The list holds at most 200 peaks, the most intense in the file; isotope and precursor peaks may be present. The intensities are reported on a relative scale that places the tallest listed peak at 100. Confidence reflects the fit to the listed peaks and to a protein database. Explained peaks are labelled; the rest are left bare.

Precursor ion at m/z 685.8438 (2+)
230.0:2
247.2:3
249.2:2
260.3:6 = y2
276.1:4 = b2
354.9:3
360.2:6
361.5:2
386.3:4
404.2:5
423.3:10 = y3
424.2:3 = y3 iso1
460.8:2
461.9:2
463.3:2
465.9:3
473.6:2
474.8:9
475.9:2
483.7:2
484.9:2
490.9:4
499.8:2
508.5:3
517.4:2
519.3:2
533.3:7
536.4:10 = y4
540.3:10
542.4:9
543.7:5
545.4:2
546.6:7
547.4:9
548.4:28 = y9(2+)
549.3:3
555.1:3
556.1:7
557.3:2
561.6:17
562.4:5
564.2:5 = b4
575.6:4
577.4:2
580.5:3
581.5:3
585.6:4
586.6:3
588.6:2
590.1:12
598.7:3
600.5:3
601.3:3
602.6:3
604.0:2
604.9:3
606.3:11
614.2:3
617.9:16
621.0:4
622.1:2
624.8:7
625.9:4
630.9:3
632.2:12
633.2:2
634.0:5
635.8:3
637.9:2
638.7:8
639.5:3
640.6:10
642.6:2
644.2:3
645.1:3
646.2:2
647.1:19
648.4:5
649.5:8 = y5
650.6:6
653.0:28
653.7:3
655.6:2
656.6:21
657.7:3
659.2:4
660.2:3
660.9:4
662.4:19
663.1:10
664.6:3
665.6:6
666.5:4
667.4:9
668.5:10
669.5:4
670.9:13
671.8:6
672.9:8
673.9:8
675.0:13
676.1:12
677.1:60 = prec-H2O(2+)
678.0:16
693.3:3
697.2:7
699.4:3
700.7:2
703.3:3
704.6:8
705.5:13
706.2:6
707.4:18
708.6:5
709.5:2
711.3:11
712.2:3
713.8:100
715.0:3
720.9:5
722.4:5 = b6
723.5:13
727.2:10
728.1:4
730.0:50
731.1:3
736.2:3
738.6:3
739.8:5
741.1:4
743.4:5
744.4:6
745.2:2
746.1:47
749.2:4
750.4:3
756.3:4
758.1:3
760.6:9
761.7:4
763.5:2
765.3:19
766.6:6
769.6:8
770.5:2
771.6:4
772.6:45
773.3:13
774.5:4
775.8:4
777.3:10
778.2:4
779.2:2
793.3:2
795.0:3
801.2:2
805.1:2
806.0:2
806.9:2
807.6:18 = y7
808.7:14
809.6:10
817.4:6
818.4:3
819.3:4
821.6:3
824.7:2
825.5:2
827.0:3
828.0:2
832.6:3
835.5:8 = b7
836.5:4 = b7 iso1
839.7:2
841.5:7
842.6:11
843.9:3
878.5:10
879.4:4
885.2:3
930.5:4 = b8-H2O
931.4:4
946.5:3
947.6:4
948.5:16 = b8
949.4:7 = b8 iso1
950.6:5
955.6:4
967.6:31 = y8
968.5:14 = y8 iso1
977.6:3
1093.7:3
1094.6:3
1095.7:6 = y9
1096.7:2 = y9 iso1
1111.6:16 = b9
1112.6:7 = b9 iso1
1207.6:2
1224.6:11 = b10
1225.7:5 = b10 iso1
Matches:
#1 C[Carbamidomethyl]DKC[Carbamidomethyl]GTILYIK (99%)
PTMs: carbamidomethylation on C1 and carbamidomethylation on C4; Calculated mass: 1369.6734 Da; Precursor mass error: -0.3 ppm; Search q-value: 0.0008; Protein match: CoA carboxyltransferase N-terminal domain-containing protein (CHLRE_12g484000v5, A0A2K3D1L8); Location: 72-82

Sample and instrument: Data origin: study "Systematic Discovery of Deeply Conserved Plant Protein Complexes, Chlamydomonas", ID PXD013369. Sample organism: Chlamydomonas reinhardtii. Co-fractionation mass spectrometry (CF-MS) of Chlamydomonas reinhardtii native protein extracts, used to find conserved plant protein complexes. Whole-organism extract of strain UTEX 90 was separated by size exclusion and by ion exchange chromatography. An attempted nuclear extract of the cell-wall-less strain UTEX 2337 was separated by size exclusion. Each fraction was analysed by LC-MS/MS. Experimental condition: run type: fraction series; strain: UTEX 2337 (cell wall-less); material: whole cells; extract: nuclear extract (CelLytic PN kit); method: size exclusion fractionation (BioSep-SEC-s4000), Orbitrap Fusion; fraction: 27. The enzyme used for digestion was trypsin. Low-resolution MS/MS; allow 0.5 m/z on fragment masses.